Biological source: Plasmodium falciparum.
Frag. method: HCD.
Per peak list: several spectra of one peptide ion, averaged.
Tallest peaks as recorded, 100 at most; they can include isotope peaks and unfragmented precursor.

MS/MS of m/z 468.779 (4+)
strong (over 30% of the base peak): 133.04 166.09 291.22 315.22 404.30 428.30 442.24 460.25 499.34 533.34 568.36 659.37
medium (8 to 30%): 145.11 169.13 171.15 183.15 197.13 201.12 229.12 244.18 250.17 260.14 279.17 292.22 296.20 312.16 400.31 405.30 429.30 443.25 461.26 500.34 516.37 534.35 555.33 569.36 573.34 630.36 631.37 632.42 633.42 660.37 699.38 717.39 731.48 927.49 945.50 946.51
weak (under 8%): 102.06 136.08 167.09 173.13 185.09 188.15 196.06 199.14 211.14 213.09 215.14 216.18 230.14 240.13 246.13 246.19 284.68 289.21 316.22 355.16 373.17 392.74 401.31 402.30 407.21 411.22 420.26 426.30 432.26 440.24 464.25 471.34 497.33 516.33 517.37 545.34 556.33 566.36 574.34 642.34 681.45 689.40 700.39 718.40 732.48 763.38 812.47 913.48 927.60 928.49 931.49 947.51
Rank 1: [iTRAQ4plex]-DLSIGSIDPVVVELK[iTRAQ4plex] (0.95)
Molecular formula: C79[13C]6H146N18[15N]2O26
Share of listed intensity explained: 43%
Protein: Plasmepsin IV (PMIV, Q8IM16)
Residues: 251-265
Organism: Plasmodium falciparum
Residues whose order the peaks leave open: L2-S3, I7-D8, P9-V10
Fragment annotation:
- y1, 291.22
- y2, 404.30
- b3, 460.25
- b3-H2O, 442.24
- y3, 533.34
- y4, 632.42
- b8, 945.50
- b6-H2O, 699.38
- b1, 260.14
- y5, 731.48
- b6, 717.39
- b5, 630.36
- b4-H2O, 555.33
- y2+i, 405.30
- y4+i, 633.42
- b4, 573.34
- b8-H2O, 927.49
- internal DPV, 312.16
- b3-H2O+i, 443.25
- b8+i, 946.51
- y3+i, 534.35
- b3+i, 461.26
- y1+i, 292.22
- cleaved tag, 145.11
- internal PVV, 296.20
- b6-H2O+i, 700.39
- y5+i, 732.48
- a3, 432.26
- b6+i, 718.40
- immonium E, 102.06
- b8-H2O+i, 928.49
- b4-H2O+i, 556.33
- b7-H2O, 812.47
- y7, 927.60
- a4, 545.34
- internal DPVV, 411.22
- b8+2i, 947.51
- internal GSID, 373.17
- a6, 689.40
- b4+i, 574.34